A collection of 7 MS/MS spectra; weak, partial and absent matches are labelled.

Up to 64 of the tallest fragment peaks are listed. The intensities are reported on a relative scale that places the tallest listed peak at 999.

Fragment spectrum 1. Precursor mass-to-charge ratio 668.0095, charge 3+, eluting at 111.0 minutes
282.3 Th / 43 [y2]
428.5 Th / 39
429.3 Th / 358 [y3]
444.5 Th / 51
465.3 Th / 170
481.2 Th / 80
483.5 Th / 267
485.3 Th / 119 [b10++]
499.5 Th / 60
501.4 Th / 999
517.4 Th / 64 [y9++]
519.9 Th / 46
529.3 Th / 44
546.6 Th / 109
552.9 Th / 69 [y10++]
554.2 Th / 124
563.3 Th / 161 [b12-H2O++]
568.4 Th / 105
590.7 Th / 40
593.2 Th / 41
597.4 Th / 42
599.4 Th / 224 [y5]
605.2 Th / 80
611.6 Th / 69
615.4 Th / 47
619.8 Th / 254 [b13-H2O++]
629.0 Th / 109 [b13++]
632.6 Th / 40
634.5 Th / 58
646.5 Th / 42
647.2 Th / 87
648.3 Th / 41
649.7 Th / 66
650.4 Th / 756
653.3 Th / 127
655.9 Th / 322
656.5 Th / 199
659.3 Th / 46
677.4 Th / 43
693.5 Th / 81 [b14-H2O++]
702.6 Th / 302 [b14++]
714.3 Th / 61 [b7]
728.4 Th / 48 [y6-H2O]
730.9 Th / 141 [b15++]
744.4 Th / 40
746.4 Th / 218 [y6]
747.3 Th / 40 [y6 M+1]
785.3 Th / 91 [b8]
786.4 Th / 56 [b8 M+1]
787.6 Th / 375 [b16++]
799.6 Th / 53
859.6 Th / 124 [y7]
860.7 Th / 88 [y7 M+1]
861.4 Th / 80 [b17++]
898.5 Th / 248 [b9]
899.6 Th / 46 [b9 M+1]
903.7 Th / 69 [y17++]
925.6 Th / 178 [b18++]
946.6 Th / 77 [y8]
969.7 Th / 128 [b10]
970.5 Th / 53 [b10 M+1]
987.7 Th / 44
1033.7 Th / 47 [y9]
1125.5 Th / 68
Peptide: VPSTEAEALASSLM[Oxidation]GLFEK[Label:13C(6)]
Reliability: 99%
Formula: C81[13C]6H142N20O31S
Theoretical neutral mass: 2001.0072 Da

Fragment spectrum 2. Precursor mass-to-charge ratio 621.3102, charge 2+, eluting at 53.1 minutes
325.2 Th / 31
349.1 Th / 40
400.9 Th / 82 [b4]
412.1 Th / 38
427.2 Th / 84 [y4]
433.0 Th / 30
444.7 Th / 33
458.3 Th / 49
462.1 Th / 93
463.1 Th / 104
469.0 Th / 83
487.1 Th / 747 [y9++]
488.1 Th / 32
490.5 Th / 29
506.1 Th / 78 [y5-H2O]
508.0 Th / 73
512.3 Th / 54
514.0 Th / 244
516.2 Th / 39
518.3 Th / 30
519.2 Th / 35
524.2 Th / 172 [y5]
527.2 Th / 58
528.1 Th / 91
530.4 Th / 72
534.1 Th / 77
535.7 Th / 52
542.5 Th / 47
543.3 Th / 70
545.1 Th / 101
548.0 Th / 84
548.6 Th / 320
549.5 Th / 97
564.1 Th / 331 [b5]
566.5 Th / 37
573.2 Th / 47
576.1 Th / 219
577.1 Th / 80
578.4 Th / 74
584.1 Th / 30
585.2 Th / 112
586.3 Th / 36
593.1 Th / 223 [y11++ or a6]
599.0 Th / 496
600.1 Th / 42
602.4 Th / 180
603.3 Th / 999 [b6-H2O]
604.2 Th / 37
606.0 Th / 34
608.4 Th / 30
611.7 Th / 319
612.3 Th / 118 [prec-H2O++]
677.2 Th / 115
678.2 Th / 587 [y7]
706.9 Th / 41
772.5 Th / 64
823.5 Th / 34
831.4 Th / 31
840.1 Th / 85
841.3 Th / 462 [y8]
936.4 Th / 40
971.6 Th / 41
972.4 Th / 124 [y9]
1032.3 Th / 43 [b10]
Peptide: GVLMYGPPGC[Carbamidomethyl]GK[Label:13C(6)]
Reliability: 99%
Formula: C48[13C]6H86N14O15S2
Theoretical neutral mass: 1240.6040 Da

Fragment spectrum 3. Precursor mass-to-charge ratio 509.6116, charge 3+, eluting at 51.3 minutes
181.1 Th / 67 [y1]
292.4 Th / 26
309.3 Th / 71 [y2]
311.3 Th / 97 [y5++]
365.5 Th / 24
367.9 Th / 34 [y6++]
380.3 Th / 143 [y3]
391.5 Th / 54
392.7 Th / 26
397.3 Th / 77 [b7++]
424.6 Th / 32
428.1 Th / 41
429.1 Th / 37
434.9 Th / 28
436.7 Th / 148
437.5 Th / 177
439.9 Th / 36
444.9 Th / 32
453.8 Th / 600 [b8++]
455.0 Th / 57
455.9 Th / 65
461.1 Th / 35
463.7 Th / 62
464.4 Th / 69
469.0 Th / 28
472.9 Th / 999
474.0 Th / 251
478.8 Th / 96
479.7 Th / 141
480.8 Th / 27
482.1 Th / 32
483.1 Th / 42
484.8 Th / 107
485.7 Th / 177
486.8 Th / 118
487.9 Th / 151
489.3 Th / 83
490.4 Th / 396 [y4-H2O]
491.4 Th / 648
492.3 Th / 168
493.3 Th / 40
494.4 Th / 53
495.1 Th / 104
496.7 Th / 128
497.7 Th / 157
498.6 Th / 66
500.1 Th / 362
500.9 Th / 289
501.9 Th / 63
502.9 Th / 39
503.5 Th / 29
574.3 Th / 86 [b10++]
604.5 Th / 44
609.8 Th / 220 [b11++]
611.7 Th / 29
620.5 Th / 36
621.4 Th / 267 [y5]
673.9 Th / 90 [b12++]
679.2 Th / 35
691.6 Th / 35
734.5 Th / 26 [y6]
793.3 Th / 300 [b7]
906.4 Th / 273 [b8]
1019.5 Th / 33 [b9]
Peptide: HEMLPANLIQAQR[Label:13C(6)]
Reliability: 99%
Formula: C59[13C]6H109N21O19S
Theoretical neutral mass: 1525.8131 Da

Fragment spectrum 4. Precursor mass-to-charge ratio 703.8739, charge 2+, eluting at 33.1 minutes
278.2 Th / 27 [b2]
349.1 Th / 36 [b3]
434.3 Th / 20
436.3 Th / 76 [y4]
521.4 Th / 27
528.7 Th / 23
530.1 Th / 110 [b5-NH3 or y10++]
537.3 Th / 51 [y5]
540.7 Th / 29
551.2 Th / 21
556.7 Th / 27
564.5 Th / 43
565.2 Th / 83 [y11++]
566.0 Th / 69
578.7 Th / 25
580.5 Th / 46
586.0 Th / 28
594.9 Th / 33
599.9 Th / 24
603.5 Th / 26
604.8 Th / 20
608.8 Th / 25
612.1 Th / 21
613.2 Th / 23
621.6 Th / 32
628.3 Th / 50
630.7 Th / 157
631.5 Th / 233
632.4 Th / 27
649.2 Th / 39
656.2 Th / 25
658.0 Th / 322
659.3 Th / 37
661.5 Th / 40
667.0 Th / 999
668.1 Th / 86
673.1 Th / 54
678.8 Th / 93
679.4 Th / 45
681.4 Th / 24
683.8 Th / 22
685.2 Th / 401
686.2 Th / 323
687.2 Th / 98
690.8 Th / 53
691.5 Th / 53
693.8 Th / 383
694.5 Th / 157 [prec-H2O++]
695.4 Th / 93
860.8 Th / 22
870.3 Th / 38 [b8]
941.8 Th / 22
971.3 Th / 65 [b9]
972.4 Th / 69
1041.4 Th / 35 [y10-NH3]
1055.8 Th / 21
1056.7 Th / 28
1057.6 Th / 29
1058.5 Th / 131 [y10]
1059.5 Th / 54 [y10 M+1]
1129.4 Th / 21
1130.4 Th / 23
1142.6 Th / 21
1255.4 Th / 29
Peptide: YNAPTSHVTPSVK[Label:13C(6)]
Reliability: 99%
Formula: C56[13C]6H97N17O20
Theoretical neutral mass: 1405.7297 Da

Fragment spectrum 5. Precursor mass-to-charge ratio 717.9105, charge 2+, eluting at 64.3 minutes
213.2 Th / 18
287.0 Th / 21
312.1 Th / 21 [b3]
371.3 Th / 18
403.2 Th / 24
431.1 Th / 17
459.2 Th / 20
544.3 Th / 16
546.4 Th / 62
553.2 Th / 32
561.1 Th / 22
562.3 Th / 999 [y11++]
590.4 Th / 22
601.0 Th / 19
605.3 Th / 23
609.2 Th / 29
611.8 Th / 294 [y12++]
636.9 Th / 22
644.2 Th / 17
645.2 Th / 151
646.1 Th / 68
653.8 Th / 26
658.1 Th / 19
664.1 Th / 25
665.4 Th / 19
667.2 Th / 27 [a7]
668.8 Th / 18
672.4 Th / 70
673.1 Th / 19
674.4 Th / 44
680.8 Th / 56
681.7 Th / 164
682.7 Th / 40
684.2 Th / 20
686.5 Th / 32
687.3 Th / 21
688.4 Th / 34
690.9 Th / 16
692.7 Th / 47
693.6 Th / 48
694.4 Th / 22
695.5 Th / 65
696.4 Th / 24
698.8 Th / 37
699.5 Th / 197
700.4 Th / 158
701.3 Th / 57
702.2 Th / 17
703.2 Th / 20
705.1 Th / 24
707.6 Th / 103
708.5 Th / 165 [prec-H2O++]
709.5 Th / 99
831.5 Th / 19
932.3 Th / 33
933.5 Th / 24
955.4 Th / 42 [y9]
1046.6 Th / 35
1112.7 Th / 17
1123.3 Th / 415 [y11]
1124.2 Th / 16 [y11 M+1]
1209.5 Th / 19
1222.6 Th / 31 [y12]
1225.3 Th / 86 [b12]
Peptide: LVVPASQC[Carbamidomethyl]GSLIGK[Label:13C(6)]
Reliability: 40%

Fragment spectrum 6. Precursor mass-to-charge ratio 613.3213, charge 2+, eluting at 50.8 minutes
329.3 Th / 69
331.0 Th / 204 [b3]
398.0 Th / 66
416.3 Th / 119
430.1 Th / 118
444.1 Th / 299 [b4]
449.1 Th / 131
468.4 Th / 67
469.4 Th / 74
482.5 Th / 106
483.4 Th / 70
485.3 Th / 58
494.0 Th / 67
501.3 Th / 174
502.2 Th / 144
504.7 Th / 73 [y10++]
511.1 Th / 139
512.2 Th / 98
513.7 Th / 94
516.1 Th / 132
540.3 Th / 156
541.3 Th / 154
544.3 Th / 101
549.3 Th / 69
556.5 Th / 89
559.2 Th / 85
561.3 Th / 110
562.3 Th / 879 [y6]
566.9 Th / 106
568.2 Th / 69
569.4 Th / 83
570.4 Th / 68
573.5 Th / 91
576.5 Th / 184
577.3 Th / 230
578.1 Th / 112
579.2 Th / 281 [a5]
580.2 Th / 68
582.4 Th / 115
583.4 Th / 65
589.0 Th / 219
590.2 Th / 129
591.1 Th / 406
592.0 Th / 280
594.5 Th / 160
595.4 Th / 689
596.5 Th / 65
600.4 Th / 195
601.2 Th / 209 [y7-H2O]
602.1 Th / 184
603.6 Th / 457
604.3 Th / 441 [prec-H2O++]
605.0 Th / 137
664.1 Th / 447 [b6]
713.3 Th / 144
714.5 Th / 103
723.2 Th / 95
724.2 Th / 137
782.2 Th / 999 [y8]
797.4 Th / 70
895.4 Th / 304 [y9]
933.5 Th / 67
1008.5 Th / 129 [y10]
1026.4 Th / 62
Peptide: GC[Carbamidomethyl]LLYGPPGTGK[Label:13C(6)]
Reliability: 50%

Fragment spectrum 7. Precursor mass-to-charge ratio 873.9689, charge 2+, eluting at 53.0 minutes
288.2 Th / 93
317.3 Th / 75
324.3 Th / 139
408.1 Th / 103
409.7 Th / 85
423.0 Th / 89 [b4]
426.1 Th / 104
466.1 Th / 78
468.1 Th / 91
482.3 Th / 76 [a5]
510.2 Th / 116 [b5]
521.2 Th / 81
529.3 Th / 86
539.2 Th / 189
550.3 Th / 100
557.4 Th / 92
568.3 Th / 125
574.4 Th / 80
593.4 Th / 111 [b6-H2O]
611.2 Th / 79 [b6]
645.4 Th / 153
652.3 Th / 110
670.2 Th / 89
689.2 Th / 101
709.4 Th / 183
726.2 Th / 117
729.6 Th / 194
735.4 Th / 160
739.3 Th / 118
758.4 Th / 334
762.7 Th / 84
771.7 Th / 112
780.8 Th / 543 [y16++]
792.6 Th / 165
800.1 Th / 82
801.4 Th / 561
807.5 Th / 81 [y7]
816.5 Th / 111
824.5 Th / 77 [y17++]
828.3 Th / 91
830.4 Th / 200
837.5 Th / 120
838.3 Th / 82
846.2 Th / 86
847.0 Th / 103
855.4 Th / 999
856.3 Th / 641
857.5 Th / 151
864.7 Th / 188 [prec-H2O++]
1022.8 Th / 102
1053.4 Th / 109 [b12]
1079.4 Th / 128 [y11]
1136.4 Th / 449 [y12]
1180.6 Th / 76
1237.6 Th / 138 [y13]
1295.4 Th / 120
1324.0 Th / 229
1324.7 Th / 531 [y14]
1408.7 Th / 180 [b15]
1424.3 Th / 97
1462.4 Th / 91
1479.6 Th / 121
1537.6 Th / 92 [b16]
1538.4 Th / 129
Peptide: VSHVSTGGGASLELLEGK[Label:13C(6)]
Reliability: 99%
Formula: C68[13C]6H125N21O27
Theoretical neutral mass: 1745.9255 Da

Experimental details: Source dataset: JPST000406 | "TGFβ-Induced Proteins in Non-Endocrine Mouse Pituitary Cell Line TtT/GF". The sample originates from Mus musculus. Protease: trypsin. The mass spectrometer used for acquisition was LTQ Orbitrap. The fragment scans are low resolution (about ±0.5 m/z).